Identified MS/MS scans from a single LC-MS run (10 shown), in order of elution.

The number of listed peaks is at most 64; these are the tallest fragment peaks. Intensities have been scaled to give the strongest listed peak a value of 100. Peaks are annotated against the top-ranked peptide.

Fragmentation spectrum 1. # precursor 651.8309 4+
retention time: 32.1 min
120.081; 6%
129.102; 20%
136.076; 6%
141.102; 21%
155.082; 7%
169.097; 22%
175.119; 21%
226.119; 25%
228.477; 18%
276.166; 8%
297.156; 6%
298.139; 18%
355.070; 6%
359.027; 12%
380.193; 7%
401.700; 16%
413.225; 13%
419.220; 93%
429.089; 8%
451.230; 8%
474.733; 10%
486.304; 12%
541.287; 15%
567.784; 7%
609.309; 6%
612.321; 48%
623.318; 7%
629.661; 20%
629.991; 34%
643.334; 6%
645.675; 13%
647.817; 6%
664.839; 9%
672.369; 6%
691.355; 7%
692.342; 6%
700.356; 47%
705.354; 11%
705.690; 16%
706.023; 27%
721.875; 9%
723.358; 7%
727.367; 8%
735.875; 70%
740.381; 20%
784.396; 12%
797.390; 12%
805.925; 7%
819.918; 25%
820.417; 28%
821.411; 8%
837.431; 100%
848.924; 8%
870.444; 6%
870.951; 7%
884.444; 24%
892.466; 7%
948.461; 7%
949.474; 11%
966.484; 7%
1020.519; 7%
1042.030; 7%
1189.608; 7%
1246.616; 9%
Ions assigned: 175.119: y1 +R; 276.166: y2 +T; 413.225: y3 +H; 541.287: y4 +Q; 612.321: y5 +A; 740.381: y6 +Q; 837.431: y7 +P; 419.220: y7++; 966.484: y8 +E; 567.784: y10++ +PA; 1042.030: y21++; 169.097: b2 +AP; 226.119: b3 +G; 451.230: b5 +PQ; 664.839: b15++; 700.356: b16++ +A; 735.875: b17++ +A; 784.396: b18++ +P; 819.918: b19++ +A; 884.444: b20++ +E; 723.358: y6-NH3; 948.461: y8-H2O; 474.733: y8-H2O++; 691.355: b16-H2O++; 727.367: b17-NH3++; 141.102: a2; 155.082: internal PG; 297.156: internal PQA; 298.139: internal PAE; 380.193: internal PGPQ; 820.417: b19++ isotope
Suggested sequence: APGPQAGPGPGVRDAAAPAEPQAQHTR (99%)
Mods: none
Monoisotopic mass: 2603.2953 Da
Precursor error: -0.3 ppm
Matched intensity: 66%
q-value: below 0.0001
Protein match: Wolframin (WFS1, O76024)
Residues: 43-69
Taxon: Homo sapiens

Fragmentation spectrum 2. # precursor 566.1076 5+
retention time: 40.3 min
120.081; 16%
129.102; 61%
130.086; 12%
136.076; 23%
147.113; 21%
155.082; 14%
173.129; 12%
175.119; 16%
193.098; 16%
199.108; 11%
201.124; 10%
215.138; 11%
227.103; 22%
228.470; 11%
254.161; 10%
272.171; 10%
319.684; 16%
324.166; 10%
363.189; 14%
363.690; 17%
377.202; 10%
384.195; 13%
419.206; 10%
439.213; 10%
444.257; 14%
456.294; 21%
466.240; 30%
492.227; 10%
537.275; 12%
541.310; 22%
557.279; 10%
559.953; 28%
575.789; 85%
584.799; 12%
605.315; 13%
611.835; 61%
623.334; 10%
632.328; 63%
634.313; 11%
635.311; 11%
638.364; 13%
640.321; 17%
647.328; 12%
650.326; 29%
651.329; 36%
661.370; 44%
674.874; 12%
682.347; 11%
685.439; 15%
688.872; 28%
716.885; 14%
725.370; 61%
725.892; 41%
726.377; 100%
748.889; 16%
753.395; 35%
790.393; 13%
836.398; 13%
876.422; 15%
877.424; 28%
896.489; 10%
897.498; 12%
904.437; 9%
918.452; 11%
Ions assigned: 175.119: y1 +R; 272.171: y2 +P; 611.835: y12++; 661.370: y13++ +V; 725.892: y14++ +E; 896.489: y17++ +DLL; 575.789: b10++; 384.195: b10+++; 632.328: b11++ +L; 688.872: b12++ +L; 753.395: b13++ +E; 254.161: y2-H2O; 716.885: y14-H2O++
Suggested sequence: VHRGVSRNEDLLEVGSRPGPASQLPR (90%)
Mods: none
Monoisotopic mass: 2825.5009 Da
Precursor error: +0.3 ppm
Matched intensity: 31%
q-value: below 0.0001
Protein match: 28S rRNA (cytosine-C(5))-methyltransferase (NSUN5, Q96P11)
Residues: 111-136
Taxon: Homo sapiens
Further peaks fit a co-eluting peptide: QASIQHIQNAIDTEK (3+, m/z 565.96): 147.113: y1; 377.202: y3; 492.227: y4; 605.315: y5; 790.393: y7; 918.452: y8

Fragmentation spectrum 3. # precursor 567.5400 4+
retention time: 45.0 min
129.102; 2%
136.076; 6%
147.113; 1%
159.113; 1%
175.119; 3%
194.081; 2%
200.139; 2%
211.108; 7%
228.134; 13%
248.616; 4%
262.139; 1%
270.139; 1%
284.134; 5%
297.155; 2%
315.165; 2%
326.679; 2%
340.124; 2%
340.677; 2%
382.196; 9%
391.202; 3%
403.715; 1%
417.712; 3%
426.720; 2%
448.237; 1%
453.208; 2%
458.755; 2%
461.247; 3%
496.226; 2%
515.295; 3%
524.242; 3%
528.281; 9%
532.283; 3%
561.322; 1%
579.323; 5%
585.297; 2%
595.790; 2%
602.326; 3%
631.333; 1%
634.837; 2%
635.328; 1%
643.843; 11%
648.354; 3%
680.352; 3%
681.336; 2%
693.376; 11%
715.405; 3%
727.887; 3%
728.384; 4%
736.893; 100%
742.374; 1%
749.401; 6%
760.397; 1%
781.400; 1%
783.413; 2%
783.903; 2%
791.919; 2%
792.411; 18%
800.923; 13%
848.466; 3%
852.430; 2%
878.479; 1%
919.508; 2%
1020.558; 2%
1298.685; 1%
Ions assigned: 147.113: y1 +K; 602.326: y5; 715.405: y6 +L; 878.479: y7 +Y; 340.124: b3 +SDH; 453.208: b4 +L; 524.242: b5 +A; 595.790: b12++; 129.102: y1-H2O; 200.139: y2-H2O; 585.297: y5-NH3; 136.076: immonium Y
Suggested sequence: SDHLAPSKPADAAQYLQQQAK (90%)
Mods: none
Monoisotopic mass: 2266.1342 Da
Precursor error: -1.5 ppm
Matched intensity: 9%
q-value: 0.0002
Protein match: Forkhead box protein B1 (FOXB1, Q99853)
Residues: 114-134
Taxon: Homo sapiens
Further peaks fit a co-eluting peptide: VQSVEQIREVASGAAR (3+, m/z 567.31): 175.119: y1; 228.134: b2; 315.165: b3; 461.247: y5; 532.283: y6; 760.397: y8

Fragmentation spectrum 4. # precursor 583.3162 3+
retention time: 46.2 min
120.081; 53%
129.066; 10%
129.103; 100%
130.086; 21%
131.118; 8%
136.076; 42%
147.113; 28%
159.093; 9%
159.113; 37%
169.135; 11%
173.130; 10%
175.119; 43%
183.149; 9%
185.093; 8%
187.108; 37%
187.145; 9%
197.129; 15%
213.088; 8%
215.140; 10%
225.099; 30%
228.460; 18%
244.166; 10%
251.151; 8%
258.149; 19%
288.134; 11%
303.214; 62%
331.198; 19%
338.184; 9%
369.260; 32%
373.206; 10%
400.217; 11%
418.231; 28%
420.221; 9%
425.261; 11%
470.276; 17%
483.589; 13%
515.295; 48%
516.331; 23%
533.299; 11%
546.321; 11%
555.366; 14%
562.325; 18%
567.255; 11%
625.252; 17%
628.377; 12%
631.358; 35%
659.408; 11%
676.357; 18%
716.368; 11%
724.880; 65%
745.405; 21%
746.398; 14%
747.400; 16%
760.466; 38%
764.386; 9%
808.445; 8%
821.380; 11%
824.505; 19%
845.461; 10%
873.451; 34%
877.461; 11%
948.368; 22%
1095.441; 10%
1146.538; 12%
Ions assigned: 175.119: y1 +R; 303.214: y2 +K; 515.295: y4 +PD; 258.149: y4++; 628.377: y5 +L; 824.505: y7 +PV; 676.357: y13++; 724.880: y14++ +P; 483.589: y14+++; 187.108: b2 +SV; 716.368: y14-NH3++; 159.113: a2
Suggested sequence: SVLPPDGNGSPVLPDKR (99%)
Mods: none
Monoisotopic mass: 1746.9264 Da
Precursor error: +0.2 ppm
Matched intensity: 29%
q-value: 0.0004
Protein match: ADP-ribosylation factor-like protein 6-interacting protein 6 (ARL6IP6, Q8N6S5)
Residues: 71-87
Taxon: Homo sapiens
Further peaks fit a co-eluting peptide: RLVFDNQLTIKSPSK (3+, m/z 582.67): 147.113: y1; 331.198: y3; 369.260: b3; 418.231: y4; 516.331: b4; 546.321: y5; 631.358: b5; 659.408: y6; 745.405: b6

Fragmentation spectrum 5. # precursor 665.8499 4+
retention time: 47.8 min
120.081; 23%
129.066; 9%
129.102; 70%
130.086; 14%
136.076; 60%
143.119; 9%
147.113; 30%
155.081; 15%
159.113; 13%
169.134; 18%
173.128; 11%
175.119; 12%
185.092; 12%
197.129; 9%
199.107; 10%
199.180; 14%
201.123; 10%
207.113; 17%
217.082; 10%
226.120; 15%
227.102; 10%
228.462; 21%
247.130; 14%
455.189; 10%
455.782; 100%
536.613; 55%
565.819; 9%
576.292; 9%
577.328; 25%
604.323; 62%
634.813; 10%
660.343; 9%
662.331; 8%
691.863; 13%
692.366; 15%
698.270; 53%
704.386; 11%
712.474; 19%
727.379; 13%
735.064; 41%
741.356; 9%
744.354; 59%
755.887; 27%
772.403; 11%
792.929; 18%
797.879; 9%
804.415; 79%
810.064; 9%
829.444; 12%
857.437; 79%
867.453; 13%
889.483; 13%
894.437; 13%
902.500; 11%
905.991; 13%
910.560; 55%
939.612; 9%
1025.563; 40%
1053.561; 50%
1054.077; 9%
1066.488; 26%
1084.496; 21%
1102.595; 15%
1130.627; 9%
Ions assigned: 175.119: y1 +R; 910.560: y8; 455.782: y8++; 577.328: y11++ +GAD; 691.863: y14++ +GGD; 727.379: y15++ +A; 755.887: y16++ +G; 804.415: y17++ +P; 536.613: y17+++; 744.354: b6; 857.437: b7 +L; 1053.561: b9 +PV; 604.323: b11++ +PG; 829.444: a7; 1025.563: a9; 129.066: internal GA; 155.081: internal PG; 169.134: internal PV-CO; 173.128: internal LS-CO; 197.129: internal PV; 201.123: internal LS; 217.082: internal ES; 226.120: internal PGA; 455.189: internal PGAGGD; 692.366: y14++ isotope
Suggested sequence: RESELELPVPGAGGDGADPGLSKRPR (90%)
Mods: none
Monoisotopic mass: 2659.3678 Da
Precursor error: +1.0 ppm
Matched intensity: 54%
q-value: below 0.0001
Protein match: Isoform 6 of RNA binding protein fox-1 homolog 2 (RBFOX2, O43251-6)
Residues: 24-49
Taxon: Homo sapiens

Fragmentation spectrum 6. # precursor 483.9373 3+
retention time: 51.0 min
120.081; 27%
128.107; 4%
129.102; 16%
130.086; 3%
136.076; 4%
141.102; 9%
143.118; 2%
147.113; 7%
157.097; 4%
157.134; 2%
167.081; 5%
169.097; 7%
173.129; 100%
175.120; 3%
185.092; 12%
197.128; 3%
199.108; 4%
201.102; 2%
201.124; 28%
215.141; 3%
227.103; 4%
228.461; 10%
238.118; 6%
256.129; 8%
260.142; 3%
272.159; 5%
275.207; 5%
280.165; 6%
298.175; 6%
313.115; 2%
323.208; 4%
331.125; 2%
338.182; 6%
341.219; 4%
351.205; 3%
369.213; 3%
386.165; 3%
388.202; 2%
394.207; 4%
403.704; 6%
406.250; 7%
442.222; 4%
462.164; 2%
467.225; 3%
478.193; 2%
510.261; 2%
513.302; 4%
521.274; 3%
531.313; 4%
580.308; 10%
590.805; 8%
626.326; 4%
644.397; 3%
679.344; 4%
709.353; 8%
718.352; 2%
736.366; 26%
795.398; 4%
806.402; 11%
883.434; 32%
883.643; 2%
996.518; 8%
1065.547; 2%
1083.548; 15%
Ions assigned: 175.120: y1 +R; 338.182: y2 +Y; 467.225: y3 +E; 580.308: y4 +I; 709.353: y5 +E; 806.402: y6 +P; 403.704: y6++; 531.313: b5; 644.397: b6 +L; 513.302: b5-H2O; 136.076: immonium Y
Suggested sequence: KLSTTLPEIEYR (90%)
Mods: none
Monoisotopic mass: 1448.7875 Da
Precursor error: +1.8 ppm
Matched intensity: 12%
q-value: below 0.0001
Protein match: Macoilin (MACO1, Q8N5G2)
Residues: 242-253
Taxon: Homo sapiens

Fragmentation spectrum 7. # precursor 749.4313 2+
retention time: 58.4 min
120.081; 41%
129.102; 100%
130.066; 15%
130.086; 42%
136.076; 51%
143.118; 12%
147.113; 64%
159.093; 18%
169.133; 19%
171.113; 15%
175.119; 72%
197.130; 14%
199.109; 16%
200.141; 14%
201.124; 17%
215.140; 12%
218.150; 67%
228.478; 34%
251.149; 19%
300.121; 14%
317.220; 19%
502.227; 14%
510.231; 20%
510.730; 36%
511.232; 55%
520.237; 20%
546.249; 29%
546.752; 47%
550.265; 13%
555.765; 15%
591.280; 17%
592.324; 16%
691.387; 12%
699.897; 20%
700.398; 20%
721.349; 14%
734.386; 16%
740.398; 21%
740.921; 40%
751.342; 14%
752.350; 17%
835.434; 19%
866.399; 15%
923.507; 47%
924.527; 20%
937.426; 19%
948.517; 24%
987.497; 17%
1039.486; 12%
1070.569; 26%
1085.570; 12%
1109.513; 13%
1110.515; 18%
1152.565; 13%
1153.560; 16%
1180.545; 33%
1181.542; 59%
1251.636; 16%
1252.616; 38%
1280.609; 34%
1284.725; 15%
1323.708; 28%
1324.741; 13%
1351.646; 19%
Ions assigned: 175.119: y1 +R; 699.897: y12++; 197.130: b2 +VP; 923.507: y8-NH3; 1070.569: y9-NH3; 592.324: y10-NH3++; 1284.725: y11-NH3; 691.387: y12-NH3++; 169.133: a2; 740.921: parent-NH3++; 120.081: immonium F; 700.398: y12++ isotope
Suggested sequence: VPTIFPLRGVNER (90%)
Mods: none
Monoisotopic mass: 1496.8463 Da
Precursor error: +1.1 ppm
Matched intensity: 21%
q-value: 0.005
Protein match: THAP domain-containing protein 11 (THAP11, Q96EK4)
Residues: 76-88
Taxon: Homo sapiens

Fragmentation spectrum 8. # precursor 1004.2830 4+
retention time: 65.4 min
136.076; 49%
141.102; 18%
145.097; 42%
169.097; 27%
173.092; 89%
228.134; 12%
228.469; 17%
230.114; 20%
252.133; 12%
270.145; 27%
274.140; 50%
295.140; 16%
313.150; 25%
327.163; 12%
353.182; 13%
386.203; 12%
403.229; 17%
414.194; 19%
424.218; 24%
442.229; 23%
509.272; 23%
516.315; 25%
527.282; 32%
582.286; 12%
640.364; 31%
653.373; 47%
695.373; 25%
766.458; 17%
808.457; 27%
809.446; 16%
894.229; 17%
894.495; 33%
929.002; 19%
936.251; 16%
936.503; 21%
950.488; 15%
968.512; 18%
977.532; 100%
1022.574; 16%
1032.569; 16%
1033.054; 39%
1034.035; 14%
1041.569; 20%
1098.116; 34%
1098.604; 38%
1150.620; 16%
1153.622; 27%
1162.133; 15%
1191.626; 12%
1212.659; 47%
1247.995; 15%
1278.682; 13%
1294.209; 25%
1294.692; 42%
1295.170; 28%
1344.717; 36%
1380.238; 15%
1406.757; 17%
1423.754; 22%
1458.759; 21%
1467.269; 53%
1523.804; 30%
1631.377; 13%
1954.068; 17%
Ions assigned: 403.229: y3 +QQK; 516.315: y4 +L; 653.373: y5 +H; 766.458: y6 +I; 1022.574: y8 +QQ; 1150.620: y9 +Q; 1278.682: y10 +Q; 1406.757: y11 +Q; 929.002: y15++; 1954.068: y16 +P; 977.532: y16++; 1041.569: y17++ +Q; 1098.116: y18++ +I; 1162.133: y19++ +Q; 1212.659: y20++ +T; 1294.209: y21++ +Y; 1344.717: y22++ +T; 1380.238: y23++ +A; 1423.754: y24++ +S; 1467.269: y25++ +S; 1523.804: y26++ +I; 1191.626: y31+++; 173.092: b2 +TA; 274.140: b3 +T; 442.229: b5 +PA; 968.512: b10; 386.203: y3-NH3; 695.373: y11-NH3++; 808.457: y13-NH3++; 1032.569: y17-H2O++; 1033.054: y17-NH3++; 1153.622: y19-NH3++; 1458.759: y25-NH3++; 353.182: b4-H2O; 424.218: b5-H2O; 950.488: b10-H2O; 145.097: a2; 141.102: internal PA-CO; 169.097: internal PA; 230.114: internal QT; 252.133: internal ATP-H2O; 270.145: internal ATP; 295.140: internal PSQ-H2O; 313.150: internal PSQ; 527.282: internal PSQTL; 582.286: internal PAPSQT; 640.364: internal PSQTLI; 136.076: immonium Y
Suggested sequence: TATPAPSQTLISSATYTQIQPHSLIQQQQQIHLQQK (99%)
Mods: none
Monoisotopic mass: 4013.0970 Da
Precursor error: +1.5 ppm
Matched intensity: 80%
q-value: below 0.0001
Protein match: Polyhomeotic-like protein 1 (PHC1, P78364)
Residues: 356-391
Taxon: Homo sapiens

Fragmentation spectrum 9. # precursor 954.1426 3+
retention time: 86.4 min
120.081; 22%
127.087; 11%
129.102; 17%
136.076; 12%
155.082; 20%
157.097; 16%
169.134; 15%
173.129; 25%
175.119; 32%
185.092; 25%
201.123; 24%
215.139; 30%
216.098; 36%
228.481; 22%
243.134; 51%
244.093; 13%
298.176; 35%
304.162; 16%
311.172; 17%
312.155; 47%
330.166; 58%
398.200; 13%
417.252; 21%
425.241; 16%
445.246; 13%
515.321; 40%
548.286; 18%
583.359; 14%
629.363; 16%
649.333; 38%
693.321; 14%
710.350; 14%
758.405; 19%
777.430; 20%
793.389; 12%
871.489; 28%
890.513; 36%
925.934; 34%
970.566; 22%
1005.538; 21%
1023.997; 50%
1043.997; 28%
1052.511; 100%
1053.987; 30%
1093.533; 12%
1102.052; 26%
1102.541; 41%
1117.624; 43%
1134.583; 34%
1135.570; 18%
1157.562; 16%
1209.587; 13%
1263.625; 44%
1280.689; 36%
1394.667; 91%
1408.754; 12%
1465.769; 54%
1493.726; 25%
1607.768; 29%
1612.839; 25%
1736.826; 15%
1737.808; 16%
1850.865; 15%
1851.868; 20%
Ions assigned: 175.119: y1 +R; 304.162: y2 +E; 548.286: y4 +MI; 649.333: y5 +T; 777.430: y6 +K; 890.513: y7 +L; 1005.538: y8 +D; 1134.583: y9 +E; 1263.625: y10 +E; 1394.667: y11 +M; 1493.726: y12 +V; 1607.768: y13 +N; 1736.826: y14 +E; 1850.865: y15 +N; 925.934: y15++; 1023.997: y17++ +PV; 1052.511: y18++ +G; 1102.052: y19++ +V; 1209.587: y21++ +SQ; 243.134: b2 +LE; 330.166: b3 +S; 1043.997: y18-NH3++; 1093.533: y19-NH3++; 1157.562: y20-NH3++; 312.155: b3-H2O; 425.241: b4-H2O; 215.139: a2; 127.087: internal GP-CO; 129.102: internal VG-CO; 155.082: internal GP; 157.097: internal VG; 173.129: internal SL-CO; 201.123: internal SL; 216.098: internal SQ; 244.093: internal NE; 311.172: internal PVN; 1851.868: y15 isotope
Suggested sequence: LESLSQVGPVNENVMEEDLKTMIER (99%)
Mods: none
Monoisotopic mass: 2859.3994 Da
Precursor error: +2.3 ppm
Matched intensity: 64%
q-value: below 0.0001
Protein match: Zinc finger protein 638 (ZNF638, Q14966)
Residues: 1821-1845
Taxon: Homo sapiens

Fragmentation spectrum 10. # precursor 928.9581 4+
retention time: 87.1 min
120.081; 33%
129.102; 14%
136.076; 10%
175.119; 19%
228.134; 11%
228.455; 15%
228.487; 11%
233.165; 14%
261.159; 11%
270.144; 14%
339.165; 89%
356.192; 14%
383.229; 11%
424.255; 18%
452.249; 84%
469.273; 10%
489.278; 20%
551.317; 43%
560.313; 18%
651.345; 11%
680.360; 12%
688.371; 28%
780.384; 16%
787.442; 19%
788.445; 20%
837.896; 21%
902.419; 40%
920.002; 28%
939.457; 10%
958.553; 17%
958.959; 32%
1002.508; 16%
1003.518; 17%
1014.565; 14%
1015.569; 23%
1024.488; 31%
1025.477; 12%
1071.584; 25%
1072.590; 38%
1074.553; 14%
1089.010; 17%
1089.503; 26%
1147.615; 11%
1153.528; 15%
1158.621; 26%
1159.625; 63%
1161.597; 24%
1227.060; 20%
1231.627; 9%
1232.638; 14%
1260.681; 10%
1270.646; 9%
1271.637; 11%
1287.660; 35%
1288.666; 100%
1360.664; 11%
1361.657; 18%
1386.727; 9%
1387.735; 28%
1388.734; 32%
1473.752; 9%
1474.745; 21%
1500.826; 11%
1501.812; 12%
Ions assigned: 175.119: y1 +R; 651.345: y12++; 780.384: y14++ +EE; 837.896: y15++ +D; 902.419: y16++ +E; 958.959: y17++ +I; 1024.488: y18++ +M; 1089.010: y19++ +E; 1153.528: y20++ +E; 1227.060: y21++ +F; 261.159: b2 +LF; 1147.615: b11; 1260.681: b12 +I; 233.165: a2; 270.144: internal APT; 120.081: immonium F; 1089.503: y19++ isotope
Suggested sequence: LFSNTVKGQTAIFEEMIEDEEGLVDDRAPTTTR (90%)
Mods: none
Monoisotopic mass: 3711.7938 Da
Precursor error: +2.6 ppm
Matched intensity: 24%
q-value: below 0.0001
Protein match: E3 ubiquitin-protein ligase SHPRH (SHPRH, Q149N8)
Residues: 1257-1289
Taxon: Homo sapiens

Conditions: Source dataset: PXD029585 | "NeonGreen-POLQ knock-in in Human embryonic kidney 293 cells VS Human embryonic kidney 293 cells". Sample from Homo sapiens. Protein digestion was performed with trypsin. The instrument in this experiment was Orbitrap Exploris 480; ions were fragmented by HCD.